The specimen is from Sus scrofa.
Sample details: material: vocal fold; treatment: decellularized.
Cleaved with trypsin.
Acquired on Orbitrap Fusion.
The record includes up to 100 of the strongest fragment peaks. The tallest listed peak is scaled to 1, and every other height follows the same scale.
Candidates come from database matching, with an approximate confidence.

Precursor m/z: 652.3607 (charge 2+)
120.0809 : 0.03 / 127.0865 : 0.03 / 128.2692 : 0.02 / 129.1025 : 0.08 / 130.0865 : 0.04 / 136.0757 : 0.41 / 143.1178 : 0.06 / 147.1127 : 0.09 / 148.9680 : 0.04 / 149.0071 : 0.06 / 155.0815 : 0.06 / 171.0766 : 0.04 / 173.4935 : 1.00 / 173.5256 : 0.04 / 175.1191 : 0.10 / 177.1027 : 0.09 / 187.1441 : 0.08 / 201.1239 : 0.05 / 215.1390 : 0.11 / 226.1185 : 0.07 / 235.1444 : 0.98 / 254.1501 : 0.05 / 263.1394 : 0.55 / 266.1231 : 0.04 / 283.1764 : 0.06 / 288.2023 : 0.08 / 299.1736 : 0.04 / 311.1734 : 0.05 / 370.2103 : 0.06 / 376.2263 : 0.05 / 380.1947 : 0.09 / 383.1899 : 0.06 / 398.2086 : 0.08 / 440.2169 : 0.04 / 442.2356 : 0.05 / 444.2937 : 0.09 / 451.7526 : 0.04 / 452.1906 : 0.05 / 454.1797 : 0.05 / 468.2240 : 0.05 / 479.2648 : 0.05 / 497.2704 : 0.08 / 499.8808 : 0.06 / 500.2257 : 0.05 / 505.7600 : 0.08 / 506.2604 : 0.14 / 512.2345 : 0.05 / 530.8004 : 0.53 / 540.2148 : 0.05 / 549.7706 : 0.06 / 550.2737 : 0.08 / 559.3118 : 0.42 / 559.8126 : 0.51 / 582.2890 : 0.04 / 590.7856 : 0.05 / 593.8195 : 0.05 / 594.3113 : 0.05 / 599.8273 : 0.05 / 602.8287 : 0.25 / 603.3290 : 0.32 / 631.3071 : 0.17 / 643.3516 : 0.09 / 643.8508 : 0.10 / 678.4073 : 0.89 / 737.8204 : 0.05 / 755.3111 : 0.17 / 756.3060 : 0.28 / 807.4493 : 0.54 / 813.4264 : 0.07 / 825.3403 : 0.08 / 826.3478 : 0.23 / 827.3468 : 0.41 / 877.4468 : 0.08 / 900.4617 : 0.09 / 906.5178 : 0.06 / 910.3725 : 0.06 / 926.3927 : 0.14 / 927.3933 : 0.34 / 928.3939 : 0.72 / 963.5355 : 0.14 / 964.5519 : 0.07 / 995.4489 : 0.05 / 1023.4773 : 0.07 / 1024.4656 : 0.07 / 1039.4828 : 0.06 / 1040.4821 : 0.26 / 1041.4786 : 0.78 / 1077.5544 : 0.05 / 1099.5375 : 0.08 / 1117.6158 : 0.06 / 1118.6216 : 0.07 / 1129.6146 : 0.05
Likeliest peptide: VSGPGVEPHGVLR
How sure: 99%
Mods: none
Error: +1.8 ppm
Cleavages seen: 10 of 12
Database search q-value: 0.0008
Neutral mass: 1302.707 Da
Annotation:
* 175.1191 = y1
* 288.2023 = y2
* 444.2937 = y4
* 678.4073 = y6
* 807.4493 = y7
* 906.5178 = y8
* 963.5355 = y9
* 530.8004 = y10²⁺
* 1117.6158 = y11
* 559.3118 = y11²⁺
* 602.8287 = y12²⁺
* 398.2086 = b5
* 497.2704 = b6
* 1129.6146 = b12
* 593.8195 = y12-H2O²⁺
* 594.3113 = y12-NH3²⁺
* 226.1185 = b3-H2O
* 380.1947 = b5-H2O
* 479.2648 = b6-H2O
* 370.2103 = a5
* 643.3516 = prec-H2O²⁺
* 643.8508 = prec-NH3²⁺
* 254.1501 = internal PGV
* 311.1734 = internal GPGV
* 559.8126 = y11²⁺ isotope
* 603.3290 = y12²⁺ isotope
* 1118.6216 = y11 isotope